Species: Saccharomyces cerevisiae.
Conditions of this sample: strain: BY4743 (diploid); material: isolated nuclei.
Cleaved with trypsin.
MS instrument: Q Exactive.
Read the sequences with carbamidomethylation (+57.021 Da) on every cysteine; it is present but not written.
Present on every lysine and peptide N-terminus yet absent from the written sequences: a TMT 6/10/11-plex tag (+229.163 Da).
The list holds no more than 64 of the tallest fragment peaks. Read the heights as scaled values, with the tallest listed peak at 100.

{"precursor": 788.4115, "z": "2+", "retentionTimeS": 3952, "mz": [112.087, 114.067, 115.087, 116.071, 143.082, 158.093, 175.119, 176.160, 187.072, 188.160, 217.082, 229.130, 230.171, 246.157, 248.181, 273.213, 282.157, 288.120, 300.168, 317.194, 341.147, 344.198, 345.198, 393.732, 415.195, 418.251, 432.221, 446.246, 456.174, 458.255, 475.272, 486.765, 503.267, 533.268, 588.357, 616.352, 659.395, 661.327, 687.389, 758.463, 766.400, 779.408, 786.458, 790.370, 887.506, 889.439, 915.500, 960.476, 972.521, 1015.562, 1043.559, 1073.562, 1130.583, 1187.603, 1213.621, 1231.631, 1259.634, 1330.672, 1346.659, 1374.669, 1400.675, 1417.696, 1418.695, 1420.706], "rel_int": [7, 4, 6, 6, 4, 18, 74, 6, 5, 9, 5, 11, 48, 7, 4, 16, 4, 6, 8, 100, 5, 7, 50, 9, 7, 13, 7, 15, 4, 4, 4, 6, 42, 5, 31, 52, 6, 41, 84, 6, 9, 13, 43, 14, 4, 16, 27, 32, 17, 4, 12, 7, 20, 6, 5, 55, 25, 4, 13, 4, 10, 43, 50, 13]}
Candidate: DTGIAVEGATDAAR
Estimated probability: 99%
PTMs: only the fixed ones | Molecular formula: C62[13C]4H111N18[15N]O25 | Explained intensity: 80% | Specificity: one end was not made by the enzyme | Residues whose order the peaks leave open: none
Labelled peaks: imm R-17 = 112.087, internal AA-28 = 115.087, internal AA = 143.082, y1-17 = 158.093, y1 = 175.119, internal EG = 187.072, internal TD = 217.082, y2-17 = 229.130, tag ion = 230.171, y2 = 246.157, internal ATD = 288.120, y3-17 = 300.168, y3 = 317.194, b1 = 345.198, y4-17 = 415.195, a2 = 418.251, y4 = 432.221, b2 = 446.246, a3 = 475.272, b3 = 503.267, y5 = 533.268, a4 = 588.357, b4 = 616.352, a5 = 659.395, y7 = 661.327, b5 = 687.389, a6 = 758.463, precursor-18^2 = 779.408, b6 = 786.458, y8 = 790.370, a7 = 887.506, y9 = 889.439, b7 = 915.500, y10 = 960.476, b8 = 972.521, a9 = 1015.562, b9 = 1043.559, y11 = 1073.562, y12 = 1130.583, y13-18 = 1213.621, y13 = 1231.631, b11 = 1259.634, b12 = 1330.672